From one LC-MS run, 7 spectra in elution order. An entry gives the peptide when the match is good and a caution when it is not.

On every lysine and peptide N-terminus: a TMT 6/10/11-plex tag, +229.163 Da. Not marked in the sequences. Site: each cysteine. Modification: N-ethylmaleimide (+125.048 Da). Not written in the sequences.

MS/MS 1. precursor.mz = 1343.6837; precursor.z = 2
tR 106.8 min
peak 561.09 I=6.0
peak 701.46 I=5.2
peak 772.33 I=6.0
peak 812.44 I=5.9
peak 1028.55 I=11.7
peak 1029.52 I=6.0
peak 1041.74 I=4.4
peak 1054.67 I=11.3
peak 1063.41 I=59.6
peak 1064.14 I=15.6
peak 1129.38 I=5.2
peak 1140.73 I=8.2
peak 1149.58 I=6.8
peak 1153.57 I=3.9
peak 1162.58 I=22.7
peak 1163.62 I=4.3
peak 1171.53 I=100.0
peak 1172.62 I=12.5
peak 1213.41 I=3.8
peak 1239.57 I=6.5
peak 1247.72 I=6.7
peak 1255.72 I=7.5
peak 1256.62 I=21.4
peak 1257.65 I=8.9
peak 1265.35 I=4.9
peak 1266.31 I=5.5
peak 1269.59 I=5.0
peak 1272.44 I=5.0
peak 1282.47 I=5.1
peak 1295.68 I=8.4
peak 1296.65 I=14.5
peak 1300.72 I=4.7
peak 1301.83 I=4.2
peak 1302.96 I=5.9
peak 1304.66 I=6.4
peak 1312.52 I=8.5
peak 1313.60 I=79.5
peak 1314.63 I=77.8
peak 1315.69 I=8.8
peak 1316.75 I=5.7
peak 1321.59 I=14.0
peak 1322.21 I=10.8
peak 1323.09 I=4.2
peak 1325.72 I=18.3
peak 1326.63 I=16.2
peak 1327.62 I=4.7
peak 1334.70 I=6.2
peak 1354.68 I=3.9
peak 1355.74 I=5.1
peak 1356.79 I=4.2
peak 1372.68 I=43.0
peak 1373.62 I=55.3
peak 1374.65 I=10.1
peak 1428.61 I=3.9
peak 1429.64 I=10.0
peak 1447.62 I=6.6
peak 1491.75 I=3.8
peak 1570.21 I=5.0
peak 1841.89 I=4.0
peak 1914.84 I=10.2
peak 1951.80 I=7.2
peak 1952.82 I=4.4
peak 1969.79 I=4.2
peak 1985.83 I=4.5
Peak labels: 1213.41 -> y11; 1314.63 -> y12 +T; 1429.64 -> y13 +D; 1841.89 -> y16 +WLI; 1969.79 -> y17 +Q; 1063.41 -> y18(2+) +R; 1171.53 -> y20(2+) +TD; 561.09 -> b3 +DTD; 1372.68 -> b9; 1256.62 -> b20(2+); 1296.65 -> y12-H2O; 1951.80 -> y17-H2O; 1054.67 -> y18-H2O(2+); 1162.58 -> y20-H2O(2+); 1239.57 -> b8-H2O; 1354.68 -> b9-H2O; 1355.74 -> b9-NH3; 1140.73 -> b18-H2O(2+); 1334.70 -> p-H2O(2+); 1315.69 -> y12+i; 1356.79 -> b9-NH3+i
Shortlist:
  DTDRQWLIDTLYAFN[Deamidated]SGAVDR, 55%
  DTDRQWLIDTLYAFNSGAVDR picked at isotope +1, 25%

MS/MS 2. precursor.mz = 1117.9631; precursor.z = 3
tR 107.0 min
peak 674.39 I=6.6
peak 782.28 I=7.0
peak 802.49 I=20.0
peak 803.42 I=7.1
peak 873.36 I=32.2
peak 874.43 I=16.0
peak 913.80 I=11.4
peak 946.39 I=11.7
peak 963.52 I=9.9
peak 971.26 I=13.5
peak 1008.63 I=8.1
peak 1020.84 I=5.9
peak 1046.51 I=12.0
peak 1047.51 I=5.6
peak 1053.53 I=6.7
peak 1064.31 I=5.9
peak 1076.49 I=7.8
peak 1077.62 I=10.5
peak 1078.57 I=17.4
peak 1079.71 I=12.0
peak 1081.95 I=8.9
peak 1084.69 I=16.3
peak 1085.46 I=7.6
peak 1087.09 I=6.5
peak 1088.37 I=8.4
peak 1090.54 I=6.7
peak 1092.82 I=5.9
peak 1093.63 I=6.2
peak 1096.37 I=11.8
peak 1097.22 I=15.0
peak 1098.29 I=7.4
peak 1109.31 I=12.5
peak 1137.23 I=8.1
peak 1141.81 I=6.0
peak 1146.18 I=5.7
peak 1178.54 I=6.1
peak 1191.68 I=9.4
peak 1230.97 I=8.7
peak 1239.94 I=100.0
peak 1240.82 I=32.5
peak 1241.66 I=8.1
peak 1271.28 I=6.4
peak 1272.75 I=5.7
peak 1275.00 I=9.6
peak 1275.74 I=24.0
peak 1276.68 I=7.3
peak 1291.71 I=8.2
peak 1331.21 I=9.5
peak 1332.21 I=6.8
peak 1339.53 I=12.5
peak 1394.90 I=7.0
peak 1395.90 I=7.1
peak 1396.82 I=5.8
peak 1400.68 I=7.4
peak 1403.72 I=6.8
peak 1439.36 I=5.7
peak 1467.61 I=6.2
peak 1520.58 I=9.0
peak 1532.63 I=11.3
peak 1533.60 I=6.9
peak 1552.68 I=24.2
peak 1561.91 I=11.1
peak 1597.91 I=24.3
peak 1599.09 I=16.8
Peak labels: 1078.57 -> y9; 1008.63 -> y17(2+); 1093.63 -> y19(2+) +LG; 1191.68 -> y21(2+) +PV; 1239.94 -> y22(2+) +P; 1275.74 -> y23(2+) +A; 1339.53 -> y24(2+) +Q; 1439.36 -> y26(2+) +AQ; 674.39 -> b5; 802.49 -> b6 +Q; 873.36 -> b7 +A; 1532.63 -> b27(2+); 963.52 -> y8-H2O; 1084.69 -> y19-H2O(2+); 803.42 -> b6+i; 874.43 -> b7+i; 1079.71 -> y9+i
Shortlist:
  GMGAQQAPPVLGPILEEQ[Deamidated]ARPPQNLLQLR, 25%
  GMGAQQAPPVLGPILEEQARPPQNLLQLR picked at isotope +1, 25%
  GMGAQQAPPVLGPILEEQARPPQN[Deamidated]LLQLR, 20%
  GMGAQQAPPVLGPILEEQARPPQNLLQ[Deamidated]LR, 10%

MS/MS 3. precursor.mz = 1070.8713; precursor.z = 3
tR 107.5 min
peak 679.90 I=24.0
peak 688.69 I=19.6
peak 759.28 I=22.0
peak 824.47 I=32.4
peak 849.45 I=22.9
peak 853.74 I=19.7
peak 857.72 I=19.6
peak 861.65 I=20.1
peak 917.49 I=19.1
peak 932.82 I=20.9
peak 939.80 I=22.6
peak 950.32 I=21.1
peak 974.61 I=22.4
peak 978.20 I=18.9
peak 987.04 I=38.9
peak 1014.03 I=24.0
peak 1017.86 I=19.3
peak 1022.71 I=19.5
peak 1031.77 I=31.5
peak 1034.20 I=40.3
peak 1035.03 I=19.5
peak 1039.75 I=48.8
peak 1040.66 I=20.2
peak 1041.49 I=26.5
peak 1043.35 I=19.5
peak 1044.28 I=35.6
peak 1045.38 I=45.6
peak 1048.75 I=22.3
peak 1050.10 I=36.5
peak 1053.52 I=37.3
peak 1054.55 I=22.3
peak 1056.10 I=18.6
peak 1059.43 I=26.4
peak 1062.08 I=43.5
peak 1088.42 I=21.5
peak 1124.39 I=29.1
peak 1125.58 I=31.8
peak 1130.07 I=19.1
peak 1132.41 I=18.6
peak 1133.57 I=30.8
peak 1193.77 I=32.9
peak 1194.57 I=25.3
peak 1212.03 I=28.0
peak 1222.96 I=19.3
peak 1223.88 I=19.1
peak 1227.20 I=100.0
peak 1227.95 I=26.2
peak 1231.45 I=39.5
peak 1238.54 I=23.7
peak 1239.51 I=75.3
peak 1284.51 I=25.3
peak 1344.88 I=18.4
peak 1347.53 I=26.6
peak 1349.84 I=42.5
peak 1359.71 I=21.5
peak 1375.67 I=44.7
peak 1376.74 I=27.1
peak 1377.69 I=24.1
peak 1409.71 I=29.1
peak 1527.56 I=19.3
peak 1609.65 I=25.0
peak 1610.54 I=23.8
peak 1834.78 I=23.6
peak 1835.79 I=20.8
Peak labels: 824.47 -> y5; 1125.58 -> y8 +AN[Deamidated]D; 1239.51 -> y9 +N; 932.82 -> y14(2+); 1039.75 -> y16(2+) +VD; 1284.51 -> y20(2+); 759.28 -> b5; 1132.41 -> b8 +EED; 1231.45 -> b9 +V; 861.65 -> b13(2+); 1834.78 -> b14 +I; 1043.35 -> b16(2+) +HN; 1193.77 -> b19(2+) +AN[Deamidated]D; 1359.71 -> b22-H2O(2+) or y10-NH3; 1835.79 -> b14+i
Shortlist:
  VLSDDEEDVDFDIIHNAN[Deamidated]DTFTVK, 30%
  VLSDDEEDVDFDIIHNANDTFTVK picked at isotope +1, 25%
  VLSDDEEDVDFDIIHN[Deamidated]ANDTFTVK, 10%

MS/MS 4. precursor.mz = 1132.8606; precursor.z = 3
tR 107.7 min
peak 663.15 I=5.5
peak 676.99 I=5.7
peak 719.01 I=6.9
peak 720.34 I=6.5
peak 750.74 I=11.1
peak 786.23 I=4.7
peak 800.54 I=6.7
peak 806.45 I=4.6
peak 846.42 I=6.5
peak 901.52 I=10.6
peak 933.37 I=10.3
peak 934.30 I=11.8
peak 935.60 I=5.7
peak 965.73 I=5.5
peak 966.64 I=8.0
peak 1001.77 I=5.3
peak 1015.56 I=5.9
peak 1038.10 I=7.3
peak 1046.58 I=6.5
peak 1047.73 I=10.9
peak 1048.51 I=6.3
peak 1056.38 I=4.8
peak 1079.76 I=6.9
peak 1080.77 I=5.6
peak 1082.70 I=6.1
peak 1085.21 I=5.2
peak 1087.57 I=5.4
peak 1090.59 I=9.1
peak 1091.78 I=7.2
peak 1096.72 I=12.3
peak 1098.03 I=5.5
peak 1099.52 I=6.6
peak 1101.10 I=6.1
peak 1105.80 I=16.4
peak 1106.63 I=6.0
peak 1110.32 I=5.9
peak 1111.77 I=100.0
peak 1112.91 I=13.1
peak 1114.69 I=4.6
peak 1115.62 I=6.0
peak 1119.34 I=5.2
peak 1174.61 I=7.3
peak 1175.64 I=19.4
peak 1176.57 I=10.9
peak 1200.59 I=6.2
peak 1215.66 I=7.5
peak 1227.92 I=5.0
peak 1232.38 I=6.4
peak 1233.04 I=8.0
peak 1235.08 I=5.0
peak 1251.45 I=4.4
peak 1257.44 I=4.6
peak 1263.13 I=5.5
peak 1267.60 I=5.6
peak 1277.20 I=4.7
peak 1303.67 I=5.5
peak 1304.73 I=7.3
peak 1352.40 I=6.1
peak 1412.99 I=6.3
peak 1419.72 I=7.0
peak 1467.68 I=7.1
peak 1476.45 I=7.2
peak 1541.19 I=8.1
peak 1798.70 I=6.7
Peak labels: 846.42 -> y8; 933.37 -> y9 +S; 1046.58 -> y10 +L; 1175.64 -> y11 +Q[Deamidated]; 1304.73 -> y12 +E; 1798.70 -> y16; 720.34 -> b4; 1215.66 -> b8; 676.99 -> b9(2+) +H; 750.74 -> b10(2+) +M[Oxidation]; 965.73 -> b14(2+); 1111.77 -> b16(2+) +YE; 1233.04 -> b18(2+) +Q[Deamidated]L; 1419.72 -> b22(2+); 1476.45 -> b23(2+) +L; 1176.57 -> y11+i
Shortlist:
  VDEFPLCGHM[Oxidation]VSDEYEQ[Deamidated]LSSEALEAAR, 55%
  VDEFPLCGHM[Oxidation]VSDEYEQLSSEALEAAR picked at isotope +1, 15%

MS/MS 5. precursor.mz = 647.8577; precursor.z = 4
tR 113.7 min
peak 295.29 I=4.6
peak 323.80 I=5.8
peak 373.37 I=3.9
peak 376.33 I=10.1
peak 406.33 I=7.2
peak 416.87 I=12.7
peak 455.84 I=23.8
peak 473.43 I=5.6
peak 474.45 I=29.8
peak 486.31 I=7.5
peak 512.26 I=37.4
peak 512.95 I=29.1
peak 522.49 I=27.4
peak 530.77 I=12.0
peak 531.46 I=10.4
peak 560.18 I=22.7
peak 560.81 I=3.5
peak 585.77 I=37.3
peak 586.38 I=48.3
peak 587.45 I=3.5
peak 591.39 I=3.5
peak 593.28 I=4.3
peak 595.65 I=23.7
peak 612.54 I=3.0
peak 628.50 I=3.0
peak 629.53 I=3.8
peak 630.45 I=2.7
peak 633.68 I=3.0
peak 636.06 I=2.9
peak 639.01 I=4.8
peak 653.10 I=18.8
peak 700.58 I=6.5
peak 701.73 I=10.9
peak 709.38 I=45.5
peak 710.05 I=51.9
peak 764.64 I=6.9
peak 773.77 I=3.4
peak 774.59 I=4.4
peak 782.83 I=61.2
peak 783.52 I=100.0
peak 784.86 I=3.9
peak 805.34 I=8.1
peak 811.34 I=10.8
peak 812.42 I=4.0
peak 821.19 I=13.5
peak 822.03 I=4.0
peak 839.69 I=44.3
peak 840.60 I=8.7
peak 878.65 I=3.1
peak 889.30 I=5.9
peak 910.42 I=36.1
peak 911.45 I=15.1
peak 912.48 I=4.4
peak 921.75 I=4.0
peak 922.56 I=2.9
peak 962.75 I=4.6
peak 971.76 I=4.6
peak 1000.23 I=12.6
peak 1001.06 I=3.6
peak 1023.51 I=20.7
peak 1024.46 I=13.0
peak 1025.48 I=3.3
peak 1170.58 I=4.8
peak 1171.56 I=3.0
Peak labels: 295.29 -> y3(2+) +GKR; 323.80 -> y4(2+) +G; 373.37 -> y5(2+) +V; 416.87 -> y6(2+) +S; 474.45 -> y7(2+) +D; 530.77 -> y8(2+) +L; 595.65 -> y9(2+) +E; 653.10 -> y10(2+) +D; 709.38 -> y11(2+) +I; 782.83 -> y12(2+) +F; 522.49 -> y12(3+); 839.69 -> y13(2+) +I; 560.18 -> y13(3+); 701.73 -> y16(3+) +PCV; 486.31 -> b3 +ANA; 811.34 -> b5 +PC; 910.42 -> b6 +V; 455.84 -> b6(2+); 1023.51 -> b7 +I; 512.26 -> b7(2+); 1170.58 -> b8 +F; 585.77 -> b8(2+); 821.19 -> b12(2+); 878.65 -> b13(2+) +D; 1000.23 -> b16(2+) +SVG; 812.42 -> b5+i; 911.45 -> b6+i; 1024.46 -> b7+i; 1171.56 -> b8+i
Shortlist:
  ANAPCVIFIDELDSVGGKR picked at isotope +1, 99%
Modified residues: only the fixed ones
Chemical formula: C109[13C]8H189N27[15N]2O34S
Intensity explained: 60%
Backbone bonds with an ion: 13 of 18
Protein: ATP-dependent zinc metalloprotease YME1L1 (Yme1l1, O88967)
Taxon: Mus musculus
Order not fixed by the main ion series: A1-A3, P4-C5, G17-R19

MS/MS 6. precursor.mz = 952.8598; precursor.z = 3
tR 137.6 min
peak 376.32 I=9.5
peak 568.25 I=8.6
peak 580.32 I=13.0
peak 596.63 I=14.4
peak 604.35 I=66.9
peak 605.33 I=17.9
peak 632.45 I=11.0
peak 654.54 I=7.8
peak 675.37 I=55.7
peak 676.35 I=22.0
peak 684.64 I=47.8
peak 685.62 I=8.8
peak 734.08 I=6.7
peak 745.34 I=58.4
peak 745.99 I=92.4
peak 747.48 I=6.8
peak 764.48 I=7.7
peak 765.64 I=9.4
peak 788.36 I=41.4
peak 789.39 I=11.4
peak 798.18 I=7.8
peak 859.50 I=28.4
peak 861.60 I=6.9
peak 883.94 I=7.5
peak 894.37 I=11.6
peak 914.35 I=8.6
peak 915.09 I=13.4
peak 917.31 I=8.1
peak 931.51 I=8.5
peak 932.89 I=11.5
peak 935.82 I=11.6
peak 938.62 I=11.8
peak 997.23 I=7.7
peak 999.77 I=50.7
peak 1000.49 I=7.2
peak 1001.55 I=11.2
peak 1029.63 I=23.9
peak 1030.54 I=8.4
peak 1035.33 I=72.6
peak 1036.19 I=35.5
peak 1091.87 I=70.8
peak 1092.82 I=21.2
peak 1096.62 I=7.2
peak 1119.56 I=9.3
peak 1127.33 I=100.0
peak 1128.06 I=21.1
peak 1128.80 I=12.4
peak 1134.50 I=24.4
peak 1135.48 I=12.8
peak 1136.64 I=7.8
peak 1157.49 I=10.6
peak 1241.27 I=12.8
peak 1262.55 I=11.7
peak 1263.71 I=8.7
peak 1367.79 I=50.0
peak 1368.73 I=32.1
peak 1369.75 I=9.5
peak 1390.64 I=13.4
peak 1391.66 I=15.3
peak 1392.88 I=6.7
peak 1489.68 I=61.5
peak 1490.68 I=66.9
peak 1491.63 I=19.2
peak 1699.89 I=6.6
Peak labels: 376.32 -> y1 +K; 604.35 -> y2 +C; 675.37 -> y3 +A; 788.36 -> y4 +L; 859.50 -> y5 +A; 1029.63 -> y7 +GI; 1367.79 -> y11; 684.64 -> y11(2+); 734.08 -> y12(2+) +V; 798.18 -> y13(2+) +Q; 654.54 -> b3 +NFY; 1134.50 -> b9; 1262.55 -> b11 +GA; 1390.64 -> b12 +Q; 1489.68 -> b13 +V; 745.34 -> b13(2+); 1699.89 -> b15 +PL; 914.35 -> b17(2+) +GA; 999.77 -> b19(2+) +GI; 1035.33 -> b20(2+) +A; 1091.87 -> b21(2+) +L; 1127.33 -> b22(2+) +A; 1241.27 -> b23(2+) +C; 605.33 -> y2+i; 676.35 -> y3+i; 789.39 -> y4+i; 1030.54 -> y7+i; 1135.48 -> b9+i; 1263.71 -> b11+i; 1368.73 -> y11+i; 1490.68 -> b13+i
Shortlist:
  NFYGGN[Ammonia-loss]GIVGAQVPLGAGIALACK, 40%
  N[Ammonia-loss]FYGGNGIVGAQVPLGAGIALACK, 25%

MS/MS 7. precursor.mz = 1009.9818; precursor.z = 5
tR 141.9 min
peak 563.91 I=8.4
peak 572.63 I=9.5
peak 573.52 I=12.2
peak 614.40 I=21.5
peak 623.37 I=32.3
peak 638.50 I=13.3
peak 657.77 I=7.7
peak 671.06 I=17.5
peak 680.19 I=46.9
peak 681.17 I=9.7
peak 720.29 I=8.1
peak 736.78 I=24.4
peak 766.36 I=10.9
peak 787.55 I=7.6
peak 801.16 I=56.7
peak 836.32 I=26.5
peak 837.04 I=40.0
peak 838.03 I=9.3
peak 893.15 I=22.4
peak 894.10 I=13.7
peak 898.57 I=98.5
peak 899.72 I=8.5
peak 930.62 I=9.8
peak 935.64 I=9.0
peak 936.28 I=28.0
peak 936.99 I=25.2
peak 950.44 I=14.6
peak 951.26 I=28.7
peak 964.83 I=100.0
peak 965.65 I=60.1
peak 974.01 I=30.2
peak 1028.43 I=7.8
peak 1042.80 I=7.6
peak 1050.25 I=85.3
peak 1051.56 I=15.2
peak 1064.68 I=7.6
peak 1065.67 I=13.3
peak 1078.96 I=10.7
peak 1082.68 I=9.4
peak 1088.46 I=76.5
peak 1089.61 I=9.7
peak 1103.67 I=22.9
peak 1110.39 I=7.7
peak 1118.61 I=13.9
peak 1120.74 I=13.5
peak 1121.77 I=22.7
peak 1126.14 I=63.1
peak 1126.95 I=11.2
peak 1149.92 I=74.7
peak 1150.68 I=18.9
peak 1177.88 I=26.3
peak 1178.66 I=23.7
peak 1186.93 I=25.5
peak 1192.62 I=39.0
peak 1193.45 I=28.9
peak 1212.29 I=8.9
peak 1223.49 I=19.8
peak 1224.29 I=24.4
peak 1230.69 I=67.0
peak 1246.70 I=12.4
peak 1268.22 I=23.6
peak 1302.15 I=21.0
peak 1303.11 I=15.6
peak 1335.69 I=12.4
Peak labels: 638.50 -> y3 +VYK; 964.83 -> y12(2+); 898.57 -> y19(3+); 974.01 -> y21(3+) +IL; 1192.62 -> y26(3+); 623.37 -> b9(2+); 680.19 -> b10(2+) +L; 801.16 -> b12(2+) +LE; 893.15 -> b14(2+) +AL; 1064.68 -> b16(2+) +DC; 1177.88 -> b18(2+) +IL
Shortlist:
  KD[Dehydrated]GSASGTTLLEALDCILPPTRPTDKPLRLPLQDVYK, 15%
  KDGS[Dehydrated]ASGTTLLEALDCILPPTRPTDKPLRLPLQDVYK, 5%
  KDGSAS[Dehydrated]GTTLLEALDCILPPTRPTDKPLRLPLQDVYK, 5%
  KDGSASGT[Dehydrated]TLLEALDCILPPTRPTDKPLRLPLQDVYK, 5%

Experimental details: The sample was sourced from Mus musculus. Digestion protease: trypsin. The instrument was LTQ Orbitrap Velos, and the fragmentation method was CID. Low-resolution MS/MS; allow 0.5 m/z on fragment masses.